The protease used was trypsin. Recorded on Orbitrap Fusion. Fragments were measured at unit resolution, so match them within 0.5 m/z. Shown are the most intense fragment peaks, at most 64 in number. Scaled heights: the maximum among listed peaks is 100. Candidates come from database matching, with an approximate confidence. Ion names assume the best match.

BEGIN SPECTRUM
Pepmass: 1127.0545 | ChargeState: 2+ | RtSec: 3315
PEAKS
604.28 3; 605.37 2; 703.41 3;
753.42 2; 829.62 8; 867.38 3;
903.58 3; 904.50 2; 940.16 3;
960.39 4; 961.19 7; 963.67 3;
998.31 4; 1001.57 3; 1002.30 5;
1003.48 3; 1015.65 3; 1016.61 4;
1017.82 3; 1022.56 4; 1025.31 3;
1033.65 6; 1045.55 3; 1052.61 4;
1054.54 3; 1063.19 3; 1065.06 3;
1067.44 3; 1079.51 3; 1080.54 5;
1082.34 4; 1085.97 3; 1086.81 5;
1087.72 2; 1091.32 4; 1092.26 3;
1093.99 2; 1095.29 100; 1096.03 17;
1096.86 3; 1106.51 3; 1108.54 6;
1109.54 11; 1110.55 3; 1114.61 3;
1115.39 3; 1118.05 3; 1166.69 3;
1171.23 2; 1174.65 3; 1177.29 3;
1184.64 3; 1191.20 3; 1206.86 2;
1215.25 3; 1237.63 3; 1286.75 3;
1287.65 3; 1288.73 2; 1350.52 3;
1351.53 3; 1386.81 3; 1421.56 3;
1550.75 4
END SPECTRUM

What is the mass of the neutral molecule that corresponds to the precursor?
(m/z − 1.00728) × 2 = 2252.094 Da.

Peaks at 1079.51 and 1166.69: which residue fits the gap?
Taking the difference yields 87.18, in agreement with serine (S), residue mass 87.03.

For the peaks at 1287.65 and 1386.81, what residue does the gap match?
The separation is 99.16, consistent with valine (V) at residue mass 99.07.

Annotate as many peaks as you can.
604.28 y5 | 703.41 y6 | 867.38 b7 | 903.58 y8 | 1016.61 y9 | 1079.51 b9 | 1166.69 b10 | 1174.65 y11 | 1237.63 b11 | 1287.65 y12 | 1288.73 y12 M+1 | 1386.81 y13 | 1550.75 b14

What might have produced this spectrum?
AM[Oxidation]DFDRDVLSALAEVEQLSK [99%]

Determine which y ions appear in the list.
y5, y6, y8, y9, y11, y12 and y13.

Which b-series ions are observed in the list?
b7, b9, b10, b11 and b14.

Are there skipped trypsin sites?
1; cleavage was missed after R6.

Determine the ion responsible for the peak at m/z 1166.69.
At m/z 1166.69: b10, corresponding to the first 10 residues (AMDFDRDVLS), charge 1+.